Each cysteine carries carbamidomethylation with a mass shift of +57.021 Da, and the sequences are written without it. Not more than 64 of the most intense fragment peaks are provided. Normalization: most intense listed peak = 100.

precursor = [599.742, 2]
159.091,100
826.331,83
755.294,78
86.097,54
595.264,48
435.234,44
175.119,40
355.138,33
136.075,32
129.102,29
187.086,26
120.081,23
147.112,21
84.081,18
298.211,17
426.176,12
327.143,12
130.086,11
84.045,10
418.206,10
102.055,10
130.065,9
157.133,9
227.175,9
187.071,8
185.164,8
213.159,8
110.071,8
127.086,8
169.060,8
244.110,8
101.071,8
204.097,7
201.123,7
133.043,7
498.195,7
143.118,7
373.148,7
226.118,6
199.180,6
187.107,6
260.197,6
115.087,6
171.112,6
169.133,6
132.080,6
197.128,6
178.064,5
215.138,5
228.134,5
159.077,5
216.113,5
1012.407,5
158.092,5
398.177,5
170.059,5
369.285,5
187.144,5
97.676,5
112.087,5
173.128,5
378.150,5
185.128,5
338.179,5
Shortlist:
* Q(deam)GWACCPYR, 0.99
Modified residues: deamidation on Q1 | Molecular formula: C51H71N15O15S2 | Calculated monoisotopic mass: 1197.4695 Da | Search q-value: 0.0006 | From protein: Progranulin (GRN, P28799) | Species: Homo sapiens | Stretches of unproven order: Q1-G2
Peak labels: y1+ 175.119, y2+ 338.179, y3+ 435.234, y4+ 595.264, y5+ 755.294, y5++ 378.150, y6+ 826.331, y7+ 1012.407, b2+ 187.071, b3+ 373.148, y1-NH3+ 158.092, y3-NH3+ 418.206, y7-NH3++ 498.195, b2-H2O+ 169.060, b3-H2O+ 355.138, b4-H2O+ 426.176, a1+ 102.055, a2+ 159.077, R-NH3 immonium 112.087, C(cam) immonium 133.043, Y immonium 136.075, W immonium 159.091

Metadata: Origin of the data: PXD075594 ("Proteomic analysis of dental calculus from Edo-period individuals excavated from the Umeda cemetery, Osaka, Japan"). The sample material stems from Homo sapiens. Sample conditions: material: dental calculus (archaeological). Digestion of the proteins employed trypsin. MS2 spectra: HCD, acquired on Q Exactive Plus.